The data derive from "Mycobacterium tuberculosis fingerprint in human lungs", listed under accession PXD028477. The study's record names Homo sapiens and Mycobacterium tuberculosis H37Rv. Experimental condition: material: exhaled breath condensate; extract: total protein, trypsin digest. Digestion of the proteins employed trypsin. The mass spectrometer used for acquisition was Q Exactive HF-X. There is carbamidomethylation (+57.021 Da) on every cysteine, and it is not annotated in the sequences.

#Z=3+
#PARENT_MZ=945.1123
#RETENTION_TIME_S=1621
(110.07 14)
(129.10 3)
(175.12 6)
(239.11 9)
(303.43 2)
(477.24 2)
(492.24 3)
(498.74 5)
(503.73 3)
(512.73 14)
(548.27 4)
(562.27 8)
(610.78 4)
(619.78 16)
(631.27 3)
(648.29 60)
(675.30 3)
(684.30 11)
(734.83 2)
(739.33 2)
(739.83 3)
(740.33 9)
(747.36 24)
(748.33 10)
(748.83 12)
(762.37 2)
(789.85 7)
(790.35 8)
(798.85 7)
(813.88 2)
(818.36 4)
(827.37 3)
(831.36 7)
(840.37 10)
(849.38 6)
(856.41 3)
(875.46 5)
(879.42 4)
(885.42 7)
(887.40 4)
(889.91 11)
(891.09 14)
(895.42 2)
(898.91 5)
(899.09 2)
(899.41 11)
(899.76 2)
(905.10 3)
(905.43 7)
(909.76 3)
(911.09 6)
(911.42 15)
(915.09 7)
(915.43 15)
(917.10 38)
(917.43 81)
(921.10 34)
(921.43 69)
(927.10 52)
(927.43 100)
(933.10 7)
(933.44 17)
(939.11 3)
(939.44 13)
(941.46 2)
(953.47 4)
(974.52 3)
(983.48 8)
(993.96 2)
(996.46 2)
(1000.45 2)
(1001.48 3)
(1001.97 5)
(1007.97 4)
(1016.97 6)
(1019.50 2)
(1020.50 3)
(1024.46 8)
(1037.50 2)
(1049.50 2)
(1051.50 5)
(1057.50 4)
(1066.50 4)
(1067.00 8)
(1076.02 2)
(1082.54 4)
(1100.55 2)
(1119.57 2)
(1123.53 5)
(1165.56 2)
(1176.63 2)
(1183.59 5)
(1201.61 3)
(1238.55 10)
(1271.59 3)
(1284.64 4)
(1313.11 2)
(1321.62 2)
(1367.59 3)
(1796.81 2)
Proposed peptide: HTTERDFHVDEQTTVK[+162.0528]VPMMNR - 0.90
Modifications: a hexose on K16 | Theoretical neutral mass: 2832.3171 Da | Share of listed intensity explained: 34% | Protein: Alpha-1-antiproteinase (SERPINA1, P34955) | Protein positions: 224-245 | Taxon: Bos taurus | Residues whose order the peaks leave open: H1-T2, T3-D6, P18-N21
Interpreted peaks:
m/z 175.12: y1
m/z 648.29: y5
m/z 747.36: y6
m/z 1037.50: y7
m/z 905.43: y14++
m/z 239.11: b2
m/z 740.33: b6
m/z 887.40: b7
m/z 1024.46: b8
m/z 512.73: b8++
m/z 1123.53: b9
m/z 562.27: b9++
m/z 1238.55: b10
m/z 619.78: b10++
m/z 1367.59: b11
m/z 684.30: b11++
m/z 748.33: b12++
m/z 798.85: b13++
m/z 849.38: b14++
m/z 1796.81: b15
m/z 898.91: b15++
m/z 631.27: y5-NH3
m/z 503.73: b8-H2O++
m/z 610.78: b10-H2O++
m/z 675.30: b11-H2O++
m/z 739.33: b12-H2O++
m/z 739.83: b12-NH3++
m/z 789.85: b13-H2O++
m/z 790.35: b13-NH3++
m/z 840.37: b14-H2O++
m/z 889.91: b15-H2O++
m/z 996.46: a8
m/z 939.11: parent-H2O+++
m/z 939.44: parent-NH3+++
m/z 110.07: Imm-H
m/z 748.83: b12++ M+1